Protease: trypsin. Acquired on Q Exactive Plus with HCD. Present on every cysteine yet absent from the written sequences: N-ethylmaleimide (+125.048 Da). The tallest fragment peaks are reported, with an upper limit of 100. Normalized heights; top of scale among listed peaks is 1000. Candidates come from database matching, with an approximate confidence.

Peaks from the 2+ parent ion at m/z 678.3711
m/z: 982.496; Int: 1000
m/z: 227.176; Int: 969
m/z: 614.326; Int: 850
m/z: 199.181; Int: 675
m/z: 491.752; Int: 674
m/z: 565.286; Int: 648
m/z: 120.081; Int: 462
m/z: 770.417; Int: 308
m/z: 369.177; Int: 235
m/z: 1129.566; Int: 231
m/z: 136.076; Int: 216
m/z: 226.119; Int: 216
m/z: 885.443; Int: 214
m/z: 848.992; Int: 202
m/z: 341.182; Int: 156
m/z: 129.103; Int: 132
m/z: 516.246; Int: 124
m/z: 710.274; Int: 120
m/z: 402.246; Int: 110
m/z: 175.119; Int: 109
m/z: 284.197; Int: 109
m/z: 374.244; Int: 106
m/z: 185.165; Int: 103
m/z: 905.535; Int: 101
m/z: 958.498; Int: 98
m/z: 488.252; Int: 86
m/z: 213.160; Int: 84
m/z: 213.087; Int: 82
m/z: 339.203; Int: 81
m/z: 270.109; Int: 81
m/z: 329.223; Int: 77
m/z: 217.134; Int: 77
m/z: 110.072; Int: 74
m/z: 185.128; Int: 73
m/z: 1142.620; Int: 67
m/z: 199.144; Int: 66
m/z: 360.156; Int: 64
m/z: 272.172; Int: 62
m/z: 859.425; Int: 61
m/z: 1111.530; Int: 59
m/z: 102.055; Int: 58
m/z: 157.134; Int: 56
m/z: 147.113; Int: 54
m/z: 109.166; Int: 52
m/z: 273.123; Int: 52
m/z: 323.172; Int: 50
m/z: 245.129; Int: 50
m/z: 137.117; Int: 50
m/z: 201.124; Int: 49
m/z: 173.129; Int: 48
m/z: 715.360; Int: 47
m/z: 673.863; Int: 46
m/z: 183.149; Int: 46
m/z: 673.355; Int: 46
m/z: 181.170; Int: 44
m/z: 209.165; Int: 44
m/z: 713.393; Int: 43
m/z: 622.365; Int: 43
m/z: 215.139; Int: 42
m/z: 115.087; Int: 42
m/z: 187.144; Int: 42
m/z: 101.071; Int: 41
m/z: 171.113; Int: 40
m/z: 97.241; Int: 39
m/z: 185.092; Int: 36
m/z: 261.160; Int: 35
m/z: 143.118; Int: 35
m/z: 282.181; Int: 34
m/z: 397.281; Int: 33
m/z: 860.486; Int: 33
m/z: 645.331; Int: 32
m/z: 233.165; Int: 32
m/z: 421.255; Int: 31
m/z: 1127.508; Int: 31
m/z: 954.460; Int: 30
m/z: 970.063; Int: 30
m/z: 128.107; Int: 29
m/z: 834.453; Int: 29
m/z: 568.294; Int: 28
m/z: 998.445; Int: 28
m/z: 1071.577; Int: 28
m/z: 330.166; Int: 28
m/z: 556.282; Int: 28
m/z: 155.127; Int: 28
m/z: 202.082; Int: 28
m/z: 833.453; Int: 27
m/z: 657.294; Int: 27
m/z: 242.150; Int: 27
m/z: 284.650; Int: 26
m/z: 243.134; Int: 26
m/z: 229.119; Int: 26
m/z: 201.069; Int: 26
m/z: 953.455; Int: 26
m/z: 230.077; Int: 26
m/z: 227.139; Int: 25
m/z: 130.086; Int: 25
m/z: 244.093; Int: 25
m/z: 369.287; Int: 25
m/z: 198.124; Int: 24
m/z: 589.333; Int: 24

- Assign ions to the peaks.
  {"y9": 982.496, "b2": 227.176, "y5": 614.326, "a2": 199.181, "y9²⁺": 491.752, "y10²⁺": 565.286, "immonium F": 120.081, "y7": 770.417, "int(PDGV)": 369.177, "y10": 1129.566, "y8": 885.443, "y3": 402.246, "y1": 175.119, "b3": 374.244, "int(PD)": 213.087, "int(PDG)": 270.109, "int(FP-CO)": 217.134, "int(FPD)": 360.156, "int(FP)": 245.129, "b2-H2O": 209.165, "y6": 713.393, "int(PD-CO)": 185.092, "int(IF)": 261.160, "int(IF-CO)": 233.165, "y10-H2O²⁺": 556.282, "int(DN-CO)": 202.082, "int(DN)": 230.077}

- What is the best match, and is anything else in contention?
  LIFPDGVPDNLR
Assignment confidence: confident

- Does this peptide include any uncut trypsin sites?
  Zero missed sites.

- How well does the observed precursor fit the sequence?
  The error is +2.3 ppm relative to the theoretical m/z of 678.3695.

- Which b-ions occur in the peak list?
  b2 and b3.

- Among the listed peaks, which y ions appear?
  y1, y3, y5, y6, y7, y8, y9 and y10.